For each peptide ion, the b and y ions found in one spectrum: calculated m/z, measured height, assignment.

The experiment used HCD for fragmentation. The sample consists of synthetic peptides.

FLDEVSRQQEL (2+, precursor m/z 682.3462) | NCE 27
(132.102 4.2) [y1] | (261.160 25.0) [b2] | (376.187 20.3) [b3] | (505.229 13.8) [b4] | (552.270 13.4) [y9++]
(552.278 13.4) [b9++] | (604.298 8.3) [b5] | (616.799 21.9) [b10++] | (760.395 53.7) [y6] | (847.431 14.3) [b7]
(859.463 24.5) [y7] | (975.489 16.0) [b8] | (988.506 19.7) [y8] | (1103.533 100.0) [y9] | (1103.548 100.0) [b9]
(1232.591 7.3) [b10]

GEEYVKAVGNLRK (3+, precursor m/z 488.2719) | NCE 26
(147.113 4.8) [y1] | (187.071 100.0) [b2] | (208.653 0.6) [y3++] | (265.674 2.8) [y4++] | (294.185 10.8) [y5++]
(303.214 1.9) [y2] | (316.114 16.2) [b3] | (343.719 4.5) [y6++] | (353.674 0.8) [b6++] | (379.238 5.0) [y7++]
(389.193 1.1) [b7++] | (416.298 2.6) [y3] | (438.727 0.5) [b8++] | (443.285 25.3) [y8++] | (479.177 2.2) [b4]
(492.819 25.4) [y9++] | (530.341 3.1) [y4] | (574.351 39.4) [y10++] | (578.246 1.3) [b5] | (587.362 15.7) [y5]
(638.872 78.8) [y11++] | (658.852 1.1) [b12++] | (686.431 3.9) [y6] | (703.394 0.6) [y12++] | (706.341 0.3) [b6]
(757.468 6.4) [y7] | (777.378 4.8) [b7] | (876.446 0.7) [b8] | (885.563 2.6) [y8] | (933.468 0.3) [b9]
(984.631 0.5) [y9] | (1047.510 0.1) [b10]

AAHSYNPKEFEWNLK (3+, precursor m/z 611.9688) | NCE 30
(143.081 9.6) [b2] | (147.113 36.6) [y1] | (260.197 21.9) [y2] | (280.140 48.7) [b3] | (367.172 17.9) [b4]
(374.240 16.6) [y3] | (435.217 9.5) [b8++] | (499.738 14.9) [b9++] | (530.236 8.1) [b5] | (547.287 7.0) [y8++]
(560.319 29.0) [y4] | (595.814 36.2) [y9++] | (637.794 9.9) [b11++] | (644.279 72.4) [b6] | (652.835 10.1) [y10++]
(689.362 21.6) [y5] | (730.833 8.2) [b12++] | (734.367 13.6) [y11++] | (741.331 9.7) [b7] | (777.883 100.0) [y12++]
(787.855 12.4) [b13++] | (836.430 58.8) [y6] | (846.412 31.7) [y13++] | (869.426 4.2) [b8] | (965.473 90.8) [y7]
(1093.568 6.8) [y8] | (1190.620 19.6) [y9]

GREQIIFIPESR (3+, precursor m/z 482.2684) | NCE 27
(175.119 2.0) [y1] | (214.130 0.6) [b2] | (236.119 1.0) [b4++] | (244.627 23.4) [y4++] | (262.151 13.1) [y2]
(292.661 4.1) [b5++] | (301.169 2.3) [y5++] | (343.172 0.7) [b3] | (349.203 4.9) [b6++] | (391.194 3.8) [y3]
(422.737 5.6) [b7++] | (431.245 0.2) [y7++] | (471.231 15.3) [b4] | (479.279 1.1) [b8++] | (488.246 100.0) [y4]
(584.315 38.8) [b5] | (592.327 0.3) [b10++] | (601.330 12.8) [y5] | (697.399 19.9) [b6] | (748.399 40.3) [y6]
(844.468 37.9) [b7] | (861.483 3.3) [y7] | (957.552 5.0) [b8]

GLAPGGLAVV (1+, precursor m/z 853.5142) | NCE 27
(171.113 0.8) [b2] | (217.155 0.7) [y2] | (242.150 2.0) [b3] | (339.203 1.0) [b4] | (396.224 27.4) [b5]
(401.276 0.8) [y4] | (453.246 6.1) [b6] | (458.297 0.4) [y5] | (566.330 32.6) [b7] | (612.372 100.0) [y7]
(637.367 37.5) [b8] | (683.409 18.5) [y8] | (736.435 46.5) [b9]

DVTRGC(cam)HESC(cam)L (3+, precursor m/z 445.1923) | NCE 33
(132.102 37.4) [y1] | (215.103 13.6) [b2] | (292.133 7.3) [y2] | (413.685 46.8) [b7++] | (472.251 2.6) [b4]
(478.206 93.4) [b8++] | (521.722 100.0) [b9++] | (560.237 22.3) [y9++] | (601.737 22.8) [b10++] | (645.266 1.9) [y5]
(689.304 15.6) [b6] | (826.362 17.4) [b7] | (955.405 2.6) [b8] | (1042.437 2.9) [b9]

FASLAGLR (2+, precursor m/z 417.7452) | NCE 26
(175.119 18.7) [y1] | (219.113 36.5) [b2] | (288.203 3.5) [y2] | (306.145 9.0) [b3] | (345.224 18.1) [y3]
(416.262 34.5) [y4] | (529.346 15.5) [y5] | (547.287 4.1) [b6] | (616.378 100.0) [y6] | (687.415 31.6) [y7]

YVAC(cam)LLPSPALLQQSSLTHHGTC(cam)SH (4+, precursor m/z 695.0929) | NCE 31
(156.077 50.4) [y1] | (243.109 10.0) [y2] | (263.139 50.8) [b2] | (334.176 9.7) [b3] | (468.691 7.4) [y8++]
(494.207 18.9) [b4] | (561.209 22.4) [y5] | (568.749 5.6) [y10++] | (607.291 37.2) [b5] | (612.265 44.3) [y11++]
(625.304 89.3) [y17+++] | (676.294 36.1) [y12++] | (686.666 26.9) [y19+++] | (698.267 29.4) [y6] | (720.375 49.6) [b6]
(724.360 7.7) [y20+++] | (740.323 38.9) [y13++] | (792.411 8.0) [b22+++] | (796.865 63.4) [y14++] | (835.326 7.8) [y7]
(853.407 37.4) [y15++] | (888.926 18.6) [y16++] | (904.460 28.6) [b8] | (936.374 16.9) [y8] | (937.452 67.7) [y17++]
(1029.495 100.0) [y19++] | (1072.550 26.3) [b10] | (1223.522 20.3) [y11]

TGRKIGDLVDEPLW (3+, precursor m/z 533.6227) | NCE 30
(205.097 100.0) [y1] | (315.178 2.0) [b3] | (318.181 7.4) [y2] | (364.706 1.4) [b7++] | (415.234 3.5) [y3]
(421.248 5.0) [b8++] | (443.272 1.3) [b4] | (470.782 13.0) [b9++] | (528.296 59.7) [b10++] | (544.277 0.6) [y4]
(556.357 2.6) [b5] | (592.817 94.2) [b11++] | (613.378 0.9) [b6] | (641.344 65.5) [b12++] | (697.886 41.0) [b13++]
(728.405 5.5) [b7] | (841.489 5.7) [b8] | (940.557 12.0) [b9] | (1055.584 5.2) [b10] | (1184.627 10.1) [b11]

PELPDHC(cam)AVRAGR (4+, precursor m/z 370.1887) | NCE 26
(175.119 5.1) [y1] | (227.103 23.8) [b2] | (232.140 1.2) [y2] | (279.677 1.9) [y5++] | (303.178 6.1) [y3]
(309.496 30.9) [y8+++] | (315.196 18.2) [y6++] | (340.187 19.0) [b3] | (345.166 2.5) [b6++] | (347.838 3.4) [y9+++]
(380.189 98.2) [y10+++] | (395.211 73.3) [y7++] | (417.884 12.1) [y11+++] | (425.182 2.1) [b7++] | (460.700 1.1) [b8++]
(460.898 1.2) [y12+++] | (463.741 65.6) [y8++] | (521.254 31.3) [y9++] | (552.266 11.5) [b5] | (569.780 100.0) [y10++]
(789.415 1.1) [y7]

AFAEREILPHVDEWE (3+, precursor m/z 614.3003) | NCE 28
(148.060 64.6) [y1] | (219.113 5.5) [b2] | (334.140 6.3) [y2] | (465.756 1.5) [b8++] | (514.282 2.2) [b9++]
(582.812 18.2) [b10++] | (632.346 11.2) [b11++] | (689.859 27.3) [b12++] | (704.336 2.8) [b6] | (754.381 100.0) [b13++]
(811.894 13.2) [y13++] | (817.420 6.7) [b7] | (847.420 37.5) [b14++] | (911.389 2.8) [y7] | (930.504 24.5) [b8]

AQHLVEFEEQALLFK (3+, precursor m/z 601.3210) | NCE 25
(147.113 20.5) [y1] | (294.181 45.3) [y2] | (337.162 11.9) [b3] | (339.682 15.6) [b6++] | (360.226 8.6) [y6++]
(407.265 45.7) [y3] | (413.216 23.8) [b7++] | (424.747 12.6) [y7++] | (450.246 19.6) [b4] | (477.738 41.0) [b8++]
(520.349 40.3) [y4] | (542.259 23.7) [b9++] | (549.314 43.1) [b5] | (562.803 12.7) [y9++] | (591.386 80.6) [y5]
(606.288 18.3) [b10++] | (641.807 23.7) [b11++] | (678.357 78.5) [b6] | (698.349 17.7) [b12++] | (719.445 69.8) [y6]
(825.425 52.6) [b7] | (848.488 100.0) [y7] | (954.468 49.5) [b8] | (977.530 34.8) [y8] | (1083.510 13.4) [b9]
(1124.599 13.0) [y9] | (1253.641 2.9) [y10]

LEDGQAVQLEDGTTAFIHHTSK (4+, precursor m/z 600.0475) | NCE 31
(147.113 23.5) [y1] | (234.145 16.8) [y2] | (243.134 50.6) [b2] | (314.171 5.8) [y8+++] | (335.193 17.4) [y3]
(358.161 11.7) [b3] | (415.182 5.7) [b4] | (435.235 11.7) [y7++] | (470.754 10.3) [y8++] | (472.251 40.6) [y4]
(521.277 18.1) [y9++] | (543.241 34.1) [b5] | (571.801 12.9) [y10++] | (609.310 56.7) [y5] | (614.278 100.0) [b6]
(657.826 69.8) [y12++] | (713.346 56.0) [b7] | (722.347 60.0) [y13++] | (778.889 60.4) [y14++] | (841.405 24.6) [b8]
(842.918 22.2) [y15++] | (869.463 42.0) [y7] | (892.452 7.1) [y16++] | (940.500 27.1) [y8] | (1041.548 23.1) [y9]
(1199.617 9.7) [y11] | (1314.644 12.4) [y12] | (1443.686 8.3) [y13]